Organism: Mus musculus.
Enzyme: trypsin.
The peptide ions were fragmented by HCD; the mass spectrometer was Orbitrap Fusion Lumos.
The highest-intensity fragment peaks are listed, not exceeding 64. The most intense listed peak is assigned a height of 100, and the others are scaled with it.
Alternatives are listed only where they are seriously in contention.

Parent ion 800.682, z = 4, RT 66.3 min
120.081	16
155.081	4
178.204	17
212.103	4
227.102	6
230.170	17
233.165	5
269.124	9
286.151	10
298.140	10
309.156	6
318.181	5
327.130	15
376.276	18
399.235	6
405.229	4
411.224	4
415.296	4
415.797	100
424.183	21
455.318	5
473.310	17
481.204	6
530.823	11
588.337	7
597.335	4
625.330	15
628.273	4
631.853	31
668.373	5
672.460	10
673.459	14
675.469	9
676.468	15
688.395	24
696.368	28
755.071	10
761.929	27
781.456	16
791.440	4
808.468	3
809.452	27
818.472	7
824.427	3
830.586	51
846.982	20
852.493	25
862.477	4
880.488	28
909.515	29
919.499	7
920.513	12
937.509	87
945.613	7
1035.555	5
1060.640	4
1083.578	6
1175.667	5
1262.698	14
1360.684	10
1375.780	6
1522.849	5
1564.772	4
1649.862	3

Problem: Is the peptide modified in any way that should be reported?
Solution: Yes. Modification(s): a TMT 6/10/11-plex tag on K24 and a TMT 6/10/11-plex tag on K25.

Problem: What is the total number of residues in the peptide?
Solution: It contains 25 residues.

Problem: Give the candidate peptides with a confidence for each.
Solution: ERIPEALAGPPNDFGLFLSDDDPK[TMT6plex]K[TMT6plex], firm, 99%

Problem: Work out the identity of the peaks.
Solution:
- 120.081: imm. F
- 155.081: GP internal
- 212.103: PN internal
- 227.102: PE internal
- 230.170: whole tag
- 269.124: b2-NH3
- 286.151: b2
- 298.140: PEA internal
- 309.156: PPN internal
- 318.181: FGL internal
- 327.130: PND internal
- 376.276: y1
- 399.235: b3
- 405.229: b7 2+
- 411.224: IPEA internal
- 415.797: y3 2+
- 424.183: PPND internal
- 455.318: PK[TMT6plex] internal
- 473.310: y4 2+
- 530.823: y5 2+
- 588.337: y6 2+
- 597.335: a5
- 625.330: b5
- 628.273: PPNDFG internal
- 631.853: y7 2+
- 668.373: a6
- 688.395: y8 2+
- 696.368: b6
- 755.071: y16 3+
- 761.929: y9 2+
- 781.456: a7
- 791.440: b7-H2O
- 809.452: b7
- 818.472: y10 2+
- 830.586: y3
- 846.982: y11 2+
- 852.493: a8
- 862.477: b8-H2O
- 880.488: b8
- 909.515: a9
- 919.499: b9-H2O
- 920.513: y12 2+
- 937.509: b9
- 945.613: y4
- 1060.640: y5
- 1083.578: y15 2+
- 1175.667: y6
- 1262.698: y7
- 1360.684: b13
- 1375.780: y8
- 1522.849: y9
- 1564.772: b15

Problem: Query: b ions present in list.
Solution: b2, b3, b5, b6, b7, b8, b9, b13 and b15.

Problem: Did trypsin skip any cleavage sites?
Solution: 2 left uncut: after R2 and K24.

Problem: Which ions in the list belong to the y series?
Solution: y1, y3, y4, y5, y6, y7, y8, y9, y10, y11, y12, y15 and y16.